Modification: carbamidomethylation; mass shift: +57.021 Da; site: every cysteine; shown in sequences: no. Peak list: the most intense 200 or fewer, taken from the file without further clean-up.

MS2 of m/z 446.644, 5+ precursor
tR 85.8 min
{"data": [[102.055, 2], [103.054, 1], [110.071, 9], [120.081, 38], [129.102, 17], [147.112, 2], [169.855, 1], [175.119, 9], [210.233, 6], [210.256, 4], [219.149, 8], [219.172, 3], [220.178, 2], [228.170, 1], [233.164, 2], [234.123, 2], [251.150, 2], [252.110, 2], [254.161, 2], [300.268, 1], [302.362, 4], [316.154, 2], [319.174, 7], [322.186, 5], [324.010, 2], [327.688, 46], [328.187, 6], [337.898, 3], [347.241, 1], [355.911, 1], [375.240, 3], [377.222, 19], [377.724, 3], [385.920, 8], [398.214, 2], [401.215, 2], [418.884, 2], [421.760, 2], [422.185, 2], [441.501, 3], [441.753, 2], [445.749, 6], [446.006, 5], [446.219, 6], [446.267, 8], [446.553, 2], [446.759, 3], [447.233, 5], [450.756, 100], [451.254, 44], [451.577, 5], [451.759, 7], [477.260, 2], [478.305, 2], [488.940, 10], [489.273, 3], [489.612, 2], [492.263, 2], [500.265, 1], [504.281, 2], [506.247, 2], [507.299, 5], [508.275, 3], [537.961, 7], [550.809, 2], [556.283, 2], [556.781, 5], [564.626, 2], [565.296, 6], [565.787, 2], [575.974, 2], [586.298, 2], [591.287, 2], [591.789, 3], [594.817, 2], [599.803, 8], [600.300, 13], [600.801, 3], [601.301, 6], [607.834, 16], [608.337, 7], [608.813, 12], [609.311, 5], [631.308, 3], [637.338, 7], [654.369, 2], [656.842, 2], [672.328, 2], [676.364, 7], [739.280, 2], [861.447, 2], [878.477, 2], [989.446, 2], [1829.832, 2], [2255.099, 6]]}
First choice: KVFENFLHNSIFVPRPER
Probability: 99%
Alternatives: -
Calculated monoisotopic mass: 2228.1855 Da | Bond coverage: 14 of 17 | From protein: Insulin-like growth factor 1 receptor (IGF1R, P08069) | Taxon: Homo sapiens | Order taken from the database: K1-V2, P14-R15, P16-E17
Annotation: 102.055 immonium E, 110.071 immonium H, 120.081 immonium F, 175.119 y1, 228.170 b2, 251.150 internal LH, 252.110 internal HN, 254.161 internal PR, 319.174 y5-NH3^2, 327.688 y5^2, 328.187 y5^2 13C, 347.241 a3, 375.240 b3, 377.222 y6^2, 377.724 y6^2 13C, 401.215 y3, 441.753 y7-H2O^2, 450.756 y7^2, 451.254 y7^2 13C, 451.759 y7^2 13C2, 488.940 y12^3, 489.273 y12^3 13C, 489.612 y12^3 13C2, 504.281 b4, 507.299 y8^2, 508.275 b8^2, 537.961 y13^3, 550.809 y9^2, 556.283 b9-H2O^2, 556.781 b9-NH3^2, 565.296 b9^2, 575.974 y14^3, 599.803 b10-H2O^2, 600.300 b10-NH3^2, 600.801 b10-NH3^2 13C, 607.834 y10^2, 608.337 y10^2 13C, 608.813 b10^2, 609.311 b10^2 13C, 637.338 y5-NH3, 654.369 y5, 656.842 b11-NH3^2, 676.364 y11^2, 861.447 b7-NH3, 878.477 b7

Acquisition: The sample is from Homo sapiens. The sample: material: cultured breast cancer cells. The peptides come from proteins digested with trypsin. The peptide ions were fragmented by HCD.